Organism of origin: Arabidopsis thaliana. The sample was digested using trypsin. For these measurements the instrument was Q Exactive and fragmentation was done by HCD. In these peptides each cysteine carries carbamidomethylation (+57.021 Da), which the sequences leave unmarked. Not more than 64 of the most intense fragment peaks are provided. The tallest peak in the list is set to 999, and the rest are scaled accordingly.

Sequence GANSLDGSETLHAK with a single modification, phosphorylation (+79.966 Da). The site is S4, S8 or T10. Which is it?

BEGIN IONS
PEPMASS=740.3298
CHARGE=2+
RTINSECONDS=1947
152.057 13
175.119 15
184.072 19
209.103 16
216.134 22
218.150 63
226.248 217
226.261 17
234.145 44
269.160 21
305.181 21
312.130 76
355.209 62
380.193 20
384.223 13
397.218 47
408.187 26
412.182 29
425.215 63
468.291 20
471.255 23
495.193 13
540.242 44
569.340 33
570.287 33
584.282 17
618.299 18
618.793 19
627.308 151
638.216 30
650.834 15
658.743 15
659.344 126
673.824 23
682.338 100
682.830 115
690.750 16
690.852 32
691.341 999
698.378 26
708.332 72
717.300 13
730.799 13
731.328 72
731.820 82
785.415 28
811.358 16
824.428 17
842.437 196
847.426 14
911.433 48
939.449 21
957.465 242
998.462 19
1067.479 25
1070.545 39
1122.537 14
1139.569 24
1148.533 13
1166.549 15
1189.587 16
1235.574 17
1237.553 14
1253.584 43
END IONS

The site is S4, that is, GANS[Phospho]LDGSETLHAK. The assignment to S4 agrees with y8 at 842.437, y9 at 957.465 and y10 at 1070.545, while the assignment to S8 does not. The ions y8 at 842.437, y9 at 957.465 and y10 at 1070.545 fit S4 and not T10.

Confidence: very high, 99%
Fragment ions: 218.150 = y2 | 355.209 = y3 | 468.291 = y4 | 569.340 = y5 | 698.378 = y6 | 785.415 = y7 | 842.437 = y8 | 957.465 = y9 | 1070.545 = y10 | 1237.553 = y11 | 638.216 = b6 | 824.428 = y8-H2O | 939.449 = y9-H2O | 1139.569 = y11-H3PO4 | 570.287 = y11-H3PO4++ | 627.308 = y12-H3PO4++ | 312.130 = b4-H3PO4 | 425.215 = b5-H3PO4 | 540.242 = b6-H3PO4 | 1235.574 = b13-H3PO4 | 691.341 = p-H3PO4++ | 731.328 = p-H2O++ | 731.820 = p-NH3++ | 209.103 = internal HA